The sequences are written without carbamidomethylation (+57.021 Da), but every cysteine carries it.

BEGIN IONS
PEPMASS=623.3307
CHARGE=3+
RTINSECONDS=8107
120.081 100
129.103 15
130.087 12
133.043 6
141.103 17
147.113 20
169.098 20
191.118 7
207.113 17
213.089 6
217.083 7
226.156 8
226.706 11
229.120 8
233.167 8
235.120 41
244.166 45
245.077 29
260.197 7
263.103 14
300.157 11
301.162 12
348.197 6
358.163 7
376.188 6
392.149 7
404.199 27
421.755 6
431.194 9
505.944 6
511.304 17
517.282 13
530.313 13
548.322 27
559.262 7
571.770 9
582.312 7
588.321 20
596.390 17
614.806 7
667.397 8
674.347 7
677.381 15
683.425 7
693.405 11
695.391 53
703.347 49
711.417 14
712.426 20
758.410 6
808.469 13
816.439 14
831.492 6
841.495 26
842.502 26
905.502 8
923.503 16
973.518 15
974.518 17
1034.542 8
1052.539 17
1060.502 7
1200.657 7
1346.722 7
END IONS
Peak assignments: y1 +K at 147.113, y2 +P at 244.166, y3 +C at 404.199, y4 +L at 517.282, y5 +A at 588.321, y6 +D at 703.347, y7 +L at 816.439, y9 +DE at 1060.502, b2 +HP at 235.120, b5 +SII at 548.322, b6 +F at 695.391, b6++ at 348.197, b7 +I at 808.469, b8 +D at 923.503, b9 +E at 1052.539, y1-H2O at 129.103, y1-NH3 at 130.087, y2-H2O at 226.156, b5-H2O at 530.313, b6-H2O at 677.381, b9-H2O at 1034.542, a6 at 667.397, DE-CO internal at 217.083, ID internal at 229.120, DE internal at 245.077, LDA internal at 300.157, IDE internal at 358.163, FID internal at 376.188, imm(F) at 120.081, imm(C(cam)) at 133.043
Putative IDs:
1) HPSIIFIDELDALCPK (prob. 90%)
Chemical formula: C85H134N20O25S
Precursor error: +8.2 ppm
Intensity explained: 62%
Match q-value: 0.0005
Protein match: ATPase family gene 2 protein homolog A (AFG2A, Q8NB90)
Residues: 446-461
Neutral mass: 1866.970 Da
Stretches of unproven order: H1-P2, S3-I5

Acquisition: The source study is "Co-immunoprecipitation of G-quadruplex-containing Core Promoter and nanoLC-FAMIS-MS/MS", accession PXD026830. Organism of origin: Homo sapiens. Recorded for this sample: strain: HEK293T; material: nuclear extract; extract: pull-down with biotinylated G4-containing core promoter DNA; treatment: vehicle (DMSO). Proteins were cut into peptides with trypsin. Spectra were acquired by HCD fragmentation; the instrument was Orbitrap Exploris 480.